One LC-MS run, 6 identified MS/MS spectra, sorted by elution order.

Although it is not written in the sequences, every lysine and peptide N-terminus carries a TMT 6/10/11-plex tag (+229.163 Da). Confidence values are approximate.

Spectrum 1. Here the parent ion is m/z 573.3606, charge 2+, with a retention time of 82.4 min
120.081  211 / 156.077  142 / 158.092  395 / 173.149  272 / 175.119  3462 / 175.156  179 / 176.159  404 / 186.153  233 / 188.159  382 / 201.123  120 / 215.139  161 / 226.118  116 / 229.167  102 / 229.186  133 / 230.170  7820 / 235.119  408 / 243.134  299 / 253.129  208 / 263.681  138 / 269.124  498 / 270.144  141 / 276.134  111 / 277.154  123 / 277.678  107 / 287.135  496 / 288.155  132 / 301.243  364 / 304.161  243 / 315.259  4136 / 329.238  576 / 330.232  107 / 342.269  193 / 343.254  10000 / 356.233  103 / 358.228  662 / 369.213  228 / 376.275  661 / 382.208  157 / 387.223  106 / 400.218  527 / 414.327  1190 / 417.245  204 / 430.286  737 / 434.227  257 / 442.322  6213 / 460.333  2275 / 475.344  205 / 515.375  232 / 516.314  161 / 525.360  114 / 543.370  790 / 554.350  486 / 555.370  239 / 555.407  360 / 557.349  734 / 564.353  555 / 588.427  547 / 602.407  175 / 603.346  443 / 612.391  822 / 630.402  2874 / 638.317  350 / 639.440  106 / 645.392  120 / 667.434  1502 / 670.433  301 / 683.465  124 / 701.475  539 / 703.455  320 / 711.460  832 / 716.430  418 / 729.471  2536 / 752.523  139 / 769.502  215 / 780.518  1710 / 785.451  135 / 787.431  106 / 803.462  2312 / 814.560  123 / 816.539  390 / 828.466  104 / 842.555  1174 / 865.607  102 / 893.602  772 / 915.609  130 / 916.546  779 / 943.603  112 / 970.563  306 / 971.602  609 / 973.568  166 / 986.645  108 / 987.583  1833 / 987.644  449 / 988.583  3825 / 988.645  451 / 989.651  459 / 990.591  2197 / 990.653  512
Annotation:
175.119 y(1) +R
304.161 y(2) +E
417.245 y(3) +L
516.314 y(4) +V
603.346 y(5) +S
716.430 y(6) +L
803.462 y(7) +S
343.254 b(1) +I
430.286 b(2) +S
543.370 b(3) +L
630.402 b(4) +S
729.471 b(5) +V
842.555 b(6) +L
971.602 b(7) +E
158.092 y(1)-NH3
287.135 y(2)-NH3
400.218 y(3)-NH3
785.451 y(7)-H2O
525.360 b(3)-H2O
612.391 b(4)-H2O
711.460 b(5)-H2O
315.259 a(1)
515.375 a(3)
602.407 a(4)
701.475 a(5)
814.560 a(6)
943.603 a(7)
564.353 precursor-H2O(2+)
201.123 SL internal
215.139 LE-CO internal
243.134 LE internal
270.144 SLS-H2O internal
288.155 SLS internal
387.223 SLSV internal
230.170 whole tag
Peptide: ISLSVLER
ID confidence: probable
Modified residues: only the fixed ones | Backbone bonds with an ion: 7 of 7

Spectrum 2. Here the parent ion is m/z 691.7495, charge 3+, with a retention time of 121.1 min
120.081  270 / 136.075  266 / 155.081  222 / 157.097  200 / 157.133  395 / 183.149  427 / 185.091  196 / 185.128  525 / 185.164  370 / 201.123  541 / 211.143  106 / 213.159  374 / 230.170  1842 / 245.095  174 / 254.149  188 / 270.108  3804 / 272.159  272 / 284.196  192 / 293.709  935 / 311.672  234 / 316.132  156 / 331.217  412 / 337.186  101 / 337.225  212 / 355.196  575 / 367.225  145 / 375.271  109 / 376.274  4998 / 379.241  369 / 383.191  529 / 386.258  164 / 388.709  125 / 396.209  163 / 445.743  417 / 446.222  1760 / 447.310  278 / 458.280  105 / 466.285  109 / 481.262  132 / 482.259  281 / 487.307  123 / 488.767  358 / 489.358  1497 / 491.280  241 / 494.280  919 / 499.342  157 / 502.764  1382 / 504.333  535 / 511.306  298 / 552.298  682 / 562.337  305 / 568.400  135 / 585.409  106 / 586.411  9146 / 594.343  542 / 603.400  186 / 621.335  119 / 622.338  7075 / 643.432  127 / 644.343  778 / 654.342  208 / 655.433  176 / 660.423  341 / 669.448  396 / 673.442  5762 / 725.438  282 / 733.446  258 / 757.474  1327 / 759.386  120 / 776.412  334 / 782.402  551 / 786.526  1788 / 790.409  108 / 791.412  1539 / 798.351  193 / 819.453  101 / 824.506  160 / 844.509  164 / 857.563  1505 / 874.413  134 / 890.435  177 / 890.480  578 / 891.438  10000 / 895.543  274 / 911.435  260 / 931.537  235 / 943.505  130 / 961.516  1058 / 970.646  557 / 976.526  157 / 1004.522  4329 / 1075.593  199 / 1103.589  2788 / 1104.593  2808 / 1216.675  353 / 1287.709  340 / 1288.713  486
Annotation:
376.274 y(1) +K
489.358 y(2) +I
586.411 y(3) +P
293.709 y(3)(2+)
673.442 y(4) +S
337.225 y(4)(2+)
786.526 y(5) +I
857.563 y(6) +A
970.646 y(7) +I
331.217 b(1) +T
494.280 b(2) +Y
622.338 b(3) +Q
776.412 b(5) +PG
891.438 b(6) +D
1004.522 b(7) +I
1103.589 b(8) +V
1216.675 b(9) +I
1287.709 b(10) +A
568.400 y(3)-H2O
655.433 y(4)-H2O
759.386 b(5)-NH3
874.413 b(6)-NH3
466.285 a(2)
594.343 a(3)
976.526 a(7)
1075.593 a(8)
155.081 PG internal
157.097 SP-CO internal
157.133 IA-CO internal
183.149 PI-CO internal
185.091 SP internal
185.128 IA internal
185.164 IV-CO internal
201.123 IS internal
211.143 PI internal
213.159 IV internal
254.149 AIS-H2O internal
270.108 PGD internal
272.159 AIS internal
284.196 VIA internal
383.191 PGDI internal
482.259 PGDIV internal
136.075 imm Y
230.170 whole tag
1104.593 b(8) 13C
1288.713 b(10) 13C
Peptide: TYQPGDIVIAISPIK
ID confidence: secure
Modified residues: only the fixed ones | Backbone bonds with an ion: 13 of 14
Probably mixed in: DIADFVALASSPGVQK, charge 3, m/z 692.73; its peaks: b(2) 458.280, y(2) 504.333, y(3) 603.400, b(4) 644.343, y(4) 660.423, y(5) 757.474, b(5) 791.412, y(6) 844.509, b(6) 890.480, y(7) 931.537, b(7) 961.516

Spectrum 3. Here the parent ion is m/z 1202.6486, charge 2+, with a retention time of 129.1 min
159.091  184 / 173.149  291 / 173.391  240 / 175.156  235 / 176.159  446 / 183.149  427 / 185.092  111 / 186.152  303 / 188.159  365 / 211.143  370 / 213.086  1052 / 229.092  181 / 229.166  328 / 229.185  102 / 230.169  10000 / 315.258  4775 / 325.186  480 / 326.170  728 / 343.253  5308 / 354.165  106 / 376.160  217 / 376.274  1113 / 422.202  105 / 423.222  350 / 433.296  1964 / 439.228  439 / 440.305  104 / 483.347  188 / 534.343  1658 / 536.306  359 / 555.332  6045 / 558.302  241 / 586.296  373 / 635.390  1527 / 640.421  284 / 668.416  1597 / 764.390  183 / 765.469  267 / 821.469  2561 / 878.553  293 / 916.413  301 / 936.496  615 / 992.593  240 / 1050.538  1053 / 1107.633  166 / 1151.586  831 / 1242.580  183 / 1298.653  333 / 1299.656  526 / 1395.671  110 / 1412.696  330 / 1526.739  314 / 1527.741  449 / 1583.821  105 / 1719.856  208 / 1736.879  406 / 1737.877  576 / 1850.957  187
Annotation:
376.274 y(1) +K
433.296 y(2) +G
534.343 y(3) +T
635.390 y(4) +T
821.469 y(5) +W
936.496 y(6) +D
1050.538 y(7) +N
1151.586 y(8) +T
1298.653 y(9) +F
1412.696 y(10) +N
1526.739 y(11) +N
1736.879 y(13) +PI
343.253 b(1) +I
440.305 b(2) +P
555.332 b(3) +D
668.416 b(4) +L
765.469 b(5) +P
878.553 b(6) +I
992.593 b(7) +N
1583.821 b(12)
1395.671 y(10)-NH3
1719.856 y(13)-NH3
315.258 a(1)
640.421 a(4)
183.149 LP-CO internal
185.092 PD-CO internal
211.143 LP internal
213.086 PD internal
229.092 NN internal
325.186 PIN internal
326.170 PDL internal
376.160 NNF internal
423.222 PDLP internal
439.228 PINN internal
536.306 PDLPI internal
586.296 PINNF internal
159.091 imm W
230.169 whole tag
1299.656 y(9) 13C
1527.741 y(11) 13C
1737.877 y(13) 13C
Peptide: IPDLPINNFTNDWTTGK
ID confidence: secure
Modified residues: only the fixed ones | Backbone bonds with an ion: 16 of 16

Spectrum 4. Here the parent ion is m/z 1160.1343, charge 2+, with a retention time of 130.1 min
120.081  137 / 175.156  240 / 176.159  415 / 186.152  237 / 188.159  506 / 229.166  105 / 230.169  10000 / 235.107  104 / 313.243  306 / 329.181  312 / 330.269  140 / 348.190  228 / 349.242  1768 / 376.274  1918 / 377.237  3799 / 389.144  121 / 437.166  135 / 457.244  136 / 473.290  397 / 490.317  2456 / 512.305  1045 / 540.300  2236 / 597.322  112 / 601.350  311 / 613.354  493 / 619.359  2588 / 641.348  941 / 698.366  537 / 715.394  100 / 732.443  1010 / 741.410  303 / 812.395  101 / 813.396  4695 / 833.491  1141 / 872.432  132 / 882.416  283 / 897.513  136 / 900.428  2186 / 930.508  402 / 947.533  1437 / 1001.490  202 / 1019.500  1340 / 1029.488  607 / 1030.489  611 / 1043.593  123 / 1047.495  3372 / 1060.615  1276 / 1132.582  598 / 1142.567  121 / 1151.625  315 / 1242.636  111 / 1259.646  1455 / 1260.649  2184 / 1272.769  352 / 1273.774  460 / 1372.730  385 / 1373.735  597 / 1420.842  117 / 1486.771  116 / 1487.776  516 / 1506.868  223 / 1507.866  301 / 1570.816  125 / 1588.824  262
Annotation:
376.274 y(1) +K
490.317 y(2) +N
619.359 y(3) +E
732.443 y(4) +I
833.491 y(5) +T
947.533 y(6) +N
1060.615 y(7) +L
1272.769 y(9) +IV
1506.868 y(11) +SF
377.237 b(1) +F
540.300 b(2) +Y
641.348 b(3) +T
698.366 b(4) +G
813.396 b(5) +D
900.428 b(6) +S
1047.495 b(7) +F
1259.646 b(9) +IV
1372.730 b(10) +L
1486.771 b(11) +N
473.290 y(2)-NH3
601.350 y(3)-H2O
930.508 y(6)-NH3
1043.593 y(7)-NH3
882.416 b(6)-H2O
1029.488 b(7)-H2O
1142.567 b(8)-H2O
349.242 a(1)
512.305 a(2)
613.354 a(3)
872.432 a(6)
1019.500 a(7)
1151.625 precursor-NH3(2+)
235.107 SF internal
329.181 LNT internal
348.190 SFI internal
437.166 YTGD internal
120.081 imm F
230.169 whole tag
1030.489 b(7)-H2O 13C
1260.649 b(9) 13C
1273.774 y(9) 13C
1373.735 b(10) 13C
1507.866 y(11) 13C
Peptide: FYTGDSFIVLNTIENK
ID confidence: secure
Modified residues: only the fixed ones | Backbone bonds with an ion: 14 of 15

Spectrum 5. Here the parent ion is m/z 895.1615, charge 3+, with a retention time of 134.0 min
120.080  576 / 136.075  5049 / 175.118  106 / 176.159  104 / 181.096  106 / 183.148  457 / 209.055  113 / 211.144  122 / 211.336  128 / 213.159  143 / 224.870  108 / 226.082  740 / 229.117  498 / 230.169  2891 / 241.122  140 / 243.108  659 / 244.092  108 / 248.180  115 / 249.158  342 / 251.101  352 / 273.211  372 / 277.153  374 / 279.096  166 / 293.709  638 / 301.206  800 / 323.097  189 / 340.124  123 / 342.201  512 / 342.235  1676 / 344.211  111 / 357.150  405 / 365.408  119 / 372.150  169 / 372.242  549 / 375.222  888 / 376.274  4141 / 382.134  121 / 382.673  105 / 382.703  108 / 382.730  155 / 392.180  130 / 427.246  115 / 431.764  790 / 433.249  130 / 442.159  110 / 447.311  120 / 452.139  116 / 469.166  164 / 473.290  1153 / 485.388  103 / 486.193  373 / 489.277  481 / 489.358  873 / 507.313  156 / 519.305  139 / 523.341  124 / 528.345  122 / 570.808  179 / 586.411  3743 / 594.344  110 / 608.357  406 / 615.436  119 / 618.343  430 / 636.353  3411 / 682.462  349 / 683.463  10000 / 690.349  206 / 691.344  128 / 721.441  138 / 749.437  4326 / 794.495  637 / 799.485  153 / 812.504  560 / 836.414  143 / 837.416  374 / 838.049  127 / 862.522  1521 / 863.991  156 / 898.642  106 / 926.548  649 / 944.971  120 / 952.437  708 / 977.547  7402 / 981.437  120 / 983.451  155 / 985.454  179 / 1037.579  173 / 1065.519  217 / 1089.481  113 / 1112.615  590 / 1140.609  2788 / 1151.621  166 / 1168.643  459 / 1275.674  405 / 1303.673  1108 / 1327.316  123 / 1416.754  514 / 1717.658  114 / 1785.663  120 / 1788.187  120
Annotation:
376.274 y(1) +K
489.358 y(2) +I
586.411 y(3) +P
293.709 y(3)(2+)
683.463 y(4) +P
342.235 y(4)(2+)
812.504 y(5) +E
926.548 y(6) +N
1168.643 y(8) +NQ
301.206 b(1) +A
372.242 b(2) +A
473.290 b(3) +T
636.353 b(4) +Y
749.437 b(5) +L
862.522 b(6) +L
977.547 b(7) +D
1140.609 b(8) +Y
1303.673 b(9) +Y
1416.754 b(10) +L
794.495 y(5)-H2O
1037.579 y(7)-NH3
1151.621 y(8)-NH3
618.343 b(4)-H2O
273.211 a(1)
608.357 a(4)
721.441 a(5)
1112.615 a(8)
1275.674 a(9)
183.148 PI-CO internal
211.144 PI internal
213.159 LV internal
226.082 NE-H2O internal
229.117 LD internal
243.108 NQ internal
244.092 NE internal
249.158 YL-CO internal
251.101 DY-CO internal
277.153 YL internal
279.096 DY internal
342.201 LLD internal
357.150 NQN internal
372.150 QNE internal
392.180 LDY internal
442.159 DYY internal
486.193 NQNE internal
136.075 imm Y
230.169 whole tag
Peptide: AATYLLDYYLVNQNEPPIK
ID confidence: secure
Modified residues: only the fixed ones | Backbone bonds with an ion: 17 of 18

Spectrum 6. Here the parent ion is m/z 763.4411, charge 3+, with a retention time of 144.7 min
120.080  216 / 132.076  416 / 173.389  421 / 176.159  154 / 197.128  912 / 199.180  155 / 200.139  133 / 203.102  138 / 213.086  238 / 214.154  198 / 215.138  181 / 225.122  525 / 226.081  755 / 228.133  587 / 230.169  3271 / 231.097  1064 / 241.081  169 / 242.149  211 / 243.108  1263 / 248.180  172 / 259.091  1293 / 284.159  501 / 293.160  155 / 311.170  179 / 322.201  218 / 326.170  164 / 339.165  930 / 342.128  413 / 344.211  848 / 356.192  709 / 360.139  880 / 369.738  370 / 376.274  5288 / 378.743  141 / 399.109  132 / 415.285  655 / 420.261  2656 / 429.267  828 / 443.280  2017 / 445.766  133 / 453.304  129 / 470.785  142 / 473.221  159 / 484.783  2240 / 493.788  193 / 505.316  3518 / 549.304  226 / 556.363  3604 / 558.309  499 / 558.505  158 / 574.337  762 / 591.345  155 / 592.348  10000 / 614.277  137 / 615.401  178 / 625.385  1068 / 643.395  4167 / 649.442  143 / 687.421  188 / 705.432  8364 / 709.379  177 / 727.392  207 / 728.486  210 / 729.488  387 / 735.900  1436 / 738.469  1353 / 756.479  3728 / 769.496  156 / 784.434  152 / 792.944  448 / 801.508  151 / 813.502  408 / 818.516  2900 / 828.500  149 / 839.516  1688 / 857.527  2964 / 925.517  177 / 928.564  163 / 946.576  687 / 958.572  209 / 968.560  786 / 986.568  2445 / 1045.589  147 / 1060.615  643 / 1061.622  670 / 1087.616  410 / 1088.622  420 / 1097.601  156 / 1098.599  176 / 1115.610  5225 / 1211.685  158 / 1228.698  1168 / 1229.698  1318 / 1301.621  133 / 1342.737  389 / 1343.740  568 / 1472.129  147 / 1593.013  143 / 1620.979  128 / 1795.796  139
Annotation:
376.274 y(1) +K
505.316 y(2) +E
592.348 y(3) +S
705.432 y(4) +L
818.516 y(5) +L
946.576 y(6) +Q
1060.615 y(7) +N
344.211 b(1) +N
443.280 b(2) +V
556.363 b(3) +L
643.395 b(4) +S
756.479 b(5) +L
857.527 b(6) +T
986.568 b(7) +E
1115.610 b(8) +E
1228.698 b(9) +L
1342.737 b(10) +N
574.337 y(3)-H2O
687.421 y(4)-H2O
928.564 y(6)-H2O
625.385 b(4)-H2O
738.469 b(5)-H2O
839.516 b(6)-H2O
968.560 b(7)-H2O
1097.601 b(8)-H2O
415.285 a(2)
615.401 a(4)
728.486 a(5)
958.572 a(7)
1087.616 a(8)
197.128 LT-H2O internal
200.139 LN-CO internal
203.102 TE-CO internal
213.086 TE-H2O internal
214.154 QL-CO internal
215.138 LT internal
228.133 LN internal
231.097 TE internal
241.081 EE-H2O internal
242.149 QL internal
243.108 NQ internal
259.091 EE internal
342.128 TEE-H2O internal
356.192 LNQ internal
360.139 TEE internal
473.221 LTEE internal
230.169 whole tag
1061.622 y(7) 13C
1088.622 a(8) 13C
1098.599 b(8)-H2O 13C
1229.698 b(9) 13C
1343.740 b(10) 13C
Peptide: NVLSLTEELNQLLSEK
ID confidence: secure
Modified residues: only the fixed ones | Backbone bonds with an ion: 15 of 15

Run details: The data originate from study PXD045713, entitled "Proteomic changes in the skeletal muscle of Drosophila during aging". The sample was sourced from Drosophila melanogaster. Sample conditions: run type: fraction series; strain: w1118; material: thorax (skeletal muscle), male; mixed conditions: age 1 week and 8 weeks; fraction: 4. The peptides come from proteins digested with trypsin. Instrument = Orbitrap Fusion; fragmentation = HCD.